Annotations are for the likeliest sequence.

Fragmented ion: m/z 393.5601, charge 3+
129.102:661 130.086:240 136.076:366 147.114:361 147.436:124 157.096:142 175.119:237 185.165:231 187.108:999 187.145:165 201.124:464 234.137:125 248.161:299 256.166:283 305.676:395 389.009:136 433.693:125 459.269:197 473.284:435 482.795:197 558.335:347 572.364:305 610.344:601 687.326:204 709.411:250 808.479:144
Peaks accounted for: 175.12 y1 +R, 473.28 y5, 610.34 y6 +H, 305.68 y6^2+, 709.41 y7 +V, 808.48 y8 +V, 482.80 y10^2+ +GV, 187.11 a2, 129.10 int. VG-CO, 157.10 int. VG, 256.17 int. VGV
Peptide: DVGVVVHGVAAR
P(correct): 0.99
Other contenders: none
Modifications: none
Elemental formula: C51H87N17O15
Error: +1.5 ppm
Observed mass: 1177.658 Da

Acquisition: The sample under study is from Mus musculus. Peptides were generated by digestion with trypsin. The instrument was Orbitrap Exploris 480, and the fragmentation method was HCD.